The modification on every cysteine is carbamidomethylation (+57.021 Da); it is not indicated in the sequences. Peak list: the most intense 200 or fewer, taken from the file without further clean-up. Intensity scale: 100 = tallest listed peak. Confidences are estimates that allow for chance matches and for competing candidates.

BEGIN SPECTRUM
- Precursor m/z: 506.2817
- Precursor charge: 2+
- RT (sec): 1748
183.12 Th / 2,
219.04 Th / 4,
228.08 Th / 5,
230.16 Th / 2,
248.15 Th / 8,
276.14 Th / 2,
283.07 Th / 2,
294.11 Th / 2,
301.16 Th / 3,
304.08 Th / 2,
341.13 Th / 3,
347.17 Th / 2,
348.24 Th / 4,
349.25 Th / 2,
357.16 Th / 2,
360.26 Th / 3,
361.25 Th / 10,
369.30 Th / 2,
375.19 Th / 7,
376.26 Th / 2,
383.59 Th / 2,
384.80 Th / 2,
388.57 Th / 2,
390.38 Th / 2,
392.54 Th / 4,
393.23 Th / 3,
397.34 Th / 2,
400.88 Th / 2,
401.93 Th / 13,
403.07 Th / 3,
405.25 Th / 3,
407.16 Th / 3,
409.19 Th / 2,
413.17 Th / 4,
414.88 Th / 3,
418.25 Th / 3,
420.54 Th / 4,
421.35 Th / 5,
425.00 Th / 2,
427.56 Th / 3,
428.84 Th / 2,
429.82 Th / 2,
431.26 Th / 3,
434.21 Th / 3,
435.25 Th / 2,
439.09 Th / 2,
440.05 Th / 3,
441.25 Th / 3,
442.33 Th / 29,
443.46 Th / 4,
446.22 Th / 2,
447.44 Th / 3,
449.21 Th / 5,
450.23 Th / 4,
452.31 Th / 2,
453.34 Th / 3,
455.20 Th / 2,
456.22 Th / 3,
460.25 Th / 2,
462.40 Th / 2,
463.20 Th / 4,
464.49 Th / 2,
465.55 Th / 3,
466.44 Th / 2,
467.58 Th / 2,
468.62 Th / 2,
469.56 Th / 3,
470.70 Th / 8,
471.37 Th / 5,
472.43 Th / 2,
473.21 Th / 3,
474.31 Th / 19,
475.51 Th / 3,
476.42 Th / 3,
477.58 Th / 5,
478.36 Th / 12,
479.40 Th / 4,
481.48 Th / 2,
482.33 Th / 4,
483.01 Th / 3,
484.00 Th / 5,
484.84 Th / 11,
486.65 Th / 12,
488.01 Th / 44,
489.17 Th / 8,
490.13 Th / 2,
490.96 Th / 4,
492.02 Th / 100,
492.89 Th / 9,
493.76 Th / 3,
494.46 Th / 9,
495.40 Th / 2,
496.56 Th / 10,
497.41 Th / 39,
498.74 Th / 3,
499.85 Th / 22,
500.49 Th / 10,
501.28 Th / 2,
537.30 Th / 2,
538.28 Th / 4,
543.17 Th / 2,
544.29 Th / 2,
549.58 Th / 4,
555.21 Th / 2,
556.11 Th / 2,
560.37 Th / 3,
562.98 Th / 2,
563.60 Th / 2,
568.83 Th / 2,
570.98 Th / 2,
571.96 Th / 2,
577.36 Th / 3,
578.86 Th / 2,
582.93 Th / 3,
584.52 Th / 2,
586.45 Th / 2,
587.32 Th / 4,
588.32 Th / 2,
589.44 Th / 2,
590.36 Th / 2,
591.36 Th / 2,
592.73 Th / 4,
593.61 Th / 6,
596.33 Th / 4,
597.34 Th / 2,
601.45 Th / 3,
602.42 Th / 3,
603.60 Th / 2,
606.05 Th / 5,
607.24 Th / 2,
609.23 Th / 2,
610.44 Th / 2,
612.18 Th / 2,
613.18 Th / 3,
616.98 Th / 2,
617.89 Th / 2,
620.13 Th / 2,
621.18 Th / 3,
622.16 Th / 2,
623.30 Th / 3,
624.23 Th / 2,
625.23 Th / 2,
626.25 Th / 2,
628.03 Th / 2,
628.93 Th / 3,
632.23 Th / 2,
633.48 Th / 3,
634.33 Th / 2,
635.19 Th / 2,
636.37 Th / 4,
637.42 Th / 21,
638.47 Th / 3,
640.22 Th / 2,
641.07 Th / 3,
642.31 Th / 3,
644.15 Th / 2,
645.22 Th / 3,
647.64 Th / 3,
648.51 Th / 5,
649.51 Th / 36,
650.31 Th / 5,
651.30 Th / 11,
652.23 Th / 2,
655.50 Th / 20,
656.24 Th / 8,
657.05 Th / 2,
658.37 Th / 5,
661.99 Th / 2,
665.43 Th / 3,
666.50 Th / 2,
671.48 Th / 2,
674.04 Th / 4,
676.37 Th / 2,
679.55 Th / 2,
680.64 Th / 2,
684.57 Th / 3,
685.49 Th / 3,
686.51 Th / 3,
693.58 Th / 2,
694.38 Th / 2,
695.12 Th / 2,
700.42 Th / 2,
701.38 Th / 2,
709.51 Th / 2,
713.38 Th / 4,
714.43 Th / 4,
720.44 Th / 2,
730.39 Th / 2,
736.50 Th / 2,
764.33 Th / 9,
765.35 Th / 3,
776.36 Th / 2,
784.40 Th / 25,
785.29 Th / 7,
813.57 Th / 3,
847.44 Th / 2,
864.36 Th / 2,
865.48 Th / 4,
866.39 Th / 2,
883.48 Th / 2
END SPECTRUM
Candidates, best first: {"AGVM(ox)YIITK": 0.99}
PTMs: oxidation on M4
Theoretical neutral mass: 1010.5471 Da
Share of listed intensity explained: 22%
Neutral mass: 1010.549 Da
Cleavage: one end was not made by the enzyme
Labelled peaks:
| m/z | ion |
|---|---|
| 248.15 | y2 |
| 361.25 | y3 |
| 474.31 | y4 |
| 637.42 | y5 |
| 784.40 | y6 |
| 883.48 | y7 |
| 442.33 | y7(2+) |
| 470.70 | y8(2+) |
| 228.08 | b3 |
| 375.19 | b4 |
| 538.28 | b5 |
| 651.30 | b6 |
| 764.33 | b7 |
| 847.44 | b8-H2O |
| 497.41 | p-H2O(2+) |
| 376.26 | b4 isotope |
| 475.51 | y4 isotope |
| 638.47 | y5 isotope |
| 652.23 | b6 isotope |
| 765.35 | b7 isotope |
| 785.29 | y6 isotope |

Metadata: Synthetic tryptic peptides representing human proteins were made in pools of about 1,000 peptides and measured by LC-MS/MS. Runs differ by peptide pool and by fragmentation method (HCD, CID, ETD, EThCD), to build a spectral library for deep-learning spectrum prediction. Acquisition details: instrument Orbitrap Fusion ETD, fragmentation CID. Fragment m/z values are accurate only to about 0.5. Origin: chemical peptide synthesis.